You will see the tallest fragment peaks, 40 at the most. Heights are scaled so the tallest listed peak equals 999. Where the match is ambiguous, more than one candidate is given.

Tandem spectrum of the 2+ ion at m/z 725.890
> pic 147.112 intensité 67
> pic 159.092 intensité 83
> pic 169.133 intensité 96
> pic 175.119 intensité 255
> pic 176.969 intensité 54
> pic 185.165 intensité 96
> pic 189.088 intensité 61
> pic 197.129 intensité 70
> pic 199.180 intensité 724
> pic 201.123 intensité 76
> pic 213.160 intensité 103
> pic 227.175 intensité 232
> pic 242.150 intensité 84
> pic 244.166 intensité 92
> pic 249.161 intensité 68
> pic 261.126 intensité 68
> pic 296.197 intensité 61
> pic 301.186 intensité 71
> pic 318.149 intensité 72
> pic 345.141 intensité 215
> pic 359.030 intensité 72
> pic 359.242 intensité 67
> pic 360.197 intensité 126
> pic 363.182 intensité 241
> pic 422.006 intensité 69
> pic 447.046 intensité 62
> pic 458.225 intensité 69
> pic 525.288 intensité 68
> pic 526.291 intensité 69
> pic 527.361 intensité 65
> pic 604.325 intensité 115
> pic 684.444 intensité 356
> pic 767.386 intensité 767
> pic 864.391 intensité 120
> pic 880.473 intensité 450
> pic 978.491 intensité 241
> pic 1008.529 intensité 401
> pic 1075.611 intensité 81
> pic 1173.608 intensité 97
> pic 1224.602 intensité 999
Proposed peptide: LISEQIYQIGMR [0.99]
Explained intensity: 65%
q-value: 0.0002
Organism: Bdellovibrio bacteriovorus
Neutral mass: 1449.765 Da
Residues the ladder does not order: S3-E4, Q8-I9, G10-M11
Explained peaks:
y10: 1224.602
y6: 767.386
a2: 199.180
y7: 880.473
y8: 1008.529
y1: 175.119
y3: 363.182
b2: 227.175
internal SEQ: 345.141
y5: 604.325
internal QI: 242.150
internal IS: 201.123
internal ISEQ: 458.225
b3-H2O: 296.197

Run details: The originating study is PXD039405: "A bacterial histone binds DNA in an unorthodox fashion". Sample details: organism: Bdellovibrio bacteriovorus; material: cells; extract: whole cell extract; method: Q Exactive, HCD, 120 min gradient. The proteins were cleaved with trypsin. Spectra were acquired by HCD fragmentation.